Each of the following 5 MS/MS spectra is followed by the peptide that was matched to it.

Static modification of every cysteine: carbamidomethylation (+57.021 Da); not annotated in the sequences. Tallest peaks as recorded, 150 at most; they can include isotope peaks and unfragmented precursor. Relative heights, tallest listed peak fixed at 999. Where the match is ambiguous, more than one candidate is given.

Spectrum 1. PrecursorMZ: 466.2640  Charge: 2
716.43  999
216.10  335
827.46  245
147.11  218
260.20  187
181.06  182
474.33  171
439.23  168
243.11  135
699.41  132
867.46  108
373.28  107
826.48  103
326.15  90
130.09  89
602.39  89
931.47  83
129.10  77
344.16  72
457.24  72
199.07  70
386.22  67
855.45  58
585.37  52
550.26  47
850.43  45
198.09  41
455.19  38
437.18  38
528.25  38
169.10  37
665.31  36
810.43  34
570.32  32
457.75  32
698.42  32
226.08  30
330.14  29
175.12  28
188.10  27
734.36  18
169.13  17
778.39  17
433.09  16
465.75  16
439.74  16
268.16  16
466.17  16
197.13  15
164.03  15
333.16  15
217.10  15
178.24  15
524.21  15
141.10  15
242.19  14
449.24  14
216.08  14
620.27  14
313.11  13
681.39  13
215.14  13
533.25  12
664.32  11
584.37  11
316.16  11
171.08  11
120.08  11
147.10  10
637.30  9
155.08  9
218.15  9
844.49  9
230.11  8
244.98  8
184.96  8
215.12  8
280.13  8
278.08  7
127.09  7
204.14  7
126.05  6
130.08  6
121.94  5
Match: SQNQTLLK
Posterior probability: 0.99
Chemical formula: C39H70N12O14
Precursor error: +0.0 ppm
Explained intensity: 70%
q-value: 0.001
Ion assignments:
mz,ion
129.10,y1-H2O+
130.09,y1-NH3+
147.11,y1+
188.10,a2+
197.13,int. TL-H2O
198.09,b2-H2O+
199.07,b2-NH3+
215.12,int. QN-CO
215.14,int. TL
216.10,b2+
217.10,b2+ isotope
230.11,int. QT
242.19,y2-H2O+
243.11,int. QN
260.20,y2+
313.11,b3-NH3+
326.15,int. NQT-H2O
330.14,b3+
344.16,int. NQT
373.28,y3+
457.24,int. NQTL
457.75,prec-NH3++
474.33,y4+
584.37,y5-H2O+
585.37,y5-NH3+
602.39,y5+
698.42,y6-H2O+
699.41,y6-NH3+
716.43,y6+
826.48,y7-H2O+
827.46,y7-NH3+
844.49,y7+

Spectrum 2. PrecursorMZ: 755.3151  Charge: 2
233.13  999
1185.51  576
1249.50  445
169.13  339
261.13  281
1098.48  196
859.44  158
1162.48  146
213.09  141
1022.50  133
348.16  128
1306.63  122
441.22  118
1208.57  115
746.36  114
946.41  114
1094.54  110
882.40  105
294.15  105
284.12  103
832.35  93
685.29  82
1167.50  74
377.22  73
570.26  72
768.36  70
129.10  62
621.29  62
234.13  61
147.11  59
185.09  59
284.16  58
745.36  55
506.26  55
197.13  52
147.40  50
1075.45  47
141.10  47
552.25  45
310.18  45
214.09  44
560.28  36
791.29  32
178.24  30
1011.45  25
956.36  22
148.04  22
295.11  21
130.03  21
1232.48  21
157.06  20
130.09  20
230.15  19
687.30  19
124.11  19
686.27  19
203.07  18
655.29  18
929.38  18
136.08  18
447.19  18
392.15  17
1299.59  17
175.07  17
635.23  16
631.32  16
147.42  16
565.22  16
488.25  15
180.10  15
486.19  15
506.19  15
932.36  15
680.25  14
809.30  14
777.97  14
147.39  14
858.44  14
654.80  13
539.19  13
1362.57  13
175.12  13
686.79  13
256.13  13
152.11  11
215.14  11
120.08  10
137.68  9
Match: M(ox)ISSENFDEFM(ox)K
Posterior probability: 0.99
Chemical formula: C64H96N14O24S2
Precursor error: -0.5 ppm
Explained intensity: 64%
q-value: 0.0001
Ion assignments:
mz,ion
120.08,imm. F
129.10,y1-H2O+
130.09,y1-NH3+
147.11,y1+
157.06,int. SS-H2O
175.07,int. SS
197.13,b2-CH4SO+
230.15,y2-CH4SO+
233.13,a2+
234.13,a2+ isotope
261.13,b2+
284.16,b3-CH4SO+
294.15,y2+
295.11,int. FM(ox)
348.16,b3+
377.22,y3-CH4SO+
392.15,int. FDE
441.22,y3+
506.19,int. ENFD
506.26,y4-CH4SO+
552.25,y4-H2O+
570.26,y4+
621.29,y5-CH4SO+
685.29,y5+
832.35,y6+
882.40,y7-CH4SO+
929.38,y7-NH3+
946.41,y7+
1011.45,y8-CH4SO+
1075.45,y8+
1098.48,y9-CH4SO+
1162.48,y9+
1185.51,y10-CH4SO+
1232.48,y10-NH3+
1249.50,y10+

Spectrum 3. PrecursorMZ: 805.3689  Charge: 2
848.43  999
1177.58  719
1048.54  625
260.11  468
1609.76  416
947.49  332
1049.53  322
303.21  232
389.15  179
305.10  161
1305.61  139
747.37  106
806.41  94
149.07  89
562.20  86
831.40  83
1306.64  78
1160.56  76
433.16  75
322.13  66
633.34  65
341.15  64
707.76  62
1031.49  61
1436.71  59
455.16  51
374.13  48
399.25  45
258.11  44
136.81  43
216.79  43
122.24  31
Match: (ac)-MMQETVTNTNDRK
Posterior probability: 0.99
Chemical formula: C63H108N20O25S2
Precursor error: -0.2 ppm
Explained intensity: 71%
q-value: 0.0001
Ion assignments:
mz,ion
258.11,int. QE
260.11,int. MQ
303.21,y2+
305.10,b2+
389.15,int. MQE
433.16,b3+
562.20,b4+
633.34,y5+
747.37,y6+
831.40,y7-NH3+
848.43,y7+
947.49,y8+
1048.54,y9+
1160.56,y10-NH3+
1177.58,y10+

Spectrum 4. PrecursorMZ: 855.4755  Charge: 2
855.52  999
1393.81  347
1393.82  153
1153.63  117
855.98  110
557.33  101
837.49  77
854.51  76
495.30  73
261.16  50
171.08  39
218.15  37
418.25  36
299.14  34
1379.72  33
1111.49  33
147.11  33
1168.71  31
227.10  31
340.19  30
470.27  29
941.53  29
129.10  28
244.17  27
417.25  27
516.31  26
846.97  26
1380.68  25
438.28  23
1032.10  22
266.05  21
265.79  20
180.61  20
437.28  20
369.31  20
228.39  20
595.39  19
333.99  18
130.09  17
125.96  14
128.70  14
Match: STQPELIIRDPEIAK
Posterior probability: 0.90
Chemical formula: C75H128N20O25
Precursor error: +0.3 ppm
Explained intensity: 31%
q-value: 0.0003
Ion assignments:
mz,ion
129.10,y1-H2O+
130.09,y1-NH3+
147.11,y1+
171.08,b2-H2O+
218.15,y2+
227.10,int. PE
299.14,b3-H2O+
340.19,int. PEL
557.33,y5+
846.97,prec-NH3++
941.53,y8+
1153.63,b10+
1379.72,b12+
1393.81,y12+

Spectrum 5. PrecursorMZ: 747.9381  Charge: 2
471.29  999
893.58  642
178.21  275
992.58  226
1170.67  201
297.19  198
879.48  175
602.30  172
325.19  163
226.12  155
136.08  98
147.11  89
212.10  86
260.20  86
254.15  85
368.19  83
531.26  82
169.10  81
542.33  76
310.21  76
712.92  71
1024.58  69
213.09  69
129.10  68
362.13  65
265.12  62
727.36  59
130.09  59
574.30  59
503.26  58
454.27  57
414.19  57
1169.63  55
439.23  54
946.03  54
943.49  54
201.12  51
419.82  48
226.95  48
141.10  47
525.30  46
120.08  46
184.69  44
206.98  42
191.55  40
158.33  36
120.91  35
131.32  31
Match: APGVNYPVLIPNLK
Posterior probability: 0.99
Chemical formula: C71H115N17O18
Precursor error: +0.7 ppm
Explained intensity: 61%
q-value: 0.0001
Ion assignments:
mz,ion
129.10,y1-H2O+
130.09,y1-NH3+
136.08,imm. Y
141.10,a2+
147.11,y1+
169.10,b2+
212.10,int. PN
226.12,b3+
254.15,int. PGV
260.20,y2+
297.19,a4+
310.21,int. PVL
325.19,b4+
439.23,b5+
454.27,y4-NH3+
471.29,y4+
531.26,int. PGVNY
602.30,b6+
893.58,y8+
1024.58,b10+

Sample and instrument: Organisms in this study: Spodoptera frugiperda and Trichoplusia ni. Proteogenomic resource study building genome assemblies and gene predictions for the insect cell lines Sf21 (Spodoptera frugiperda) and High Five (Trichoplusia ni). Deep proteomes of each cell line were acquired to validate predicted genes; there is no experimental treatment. Digested with trypsin. Charge deconvolution was applied to those fragments whose charge was readable.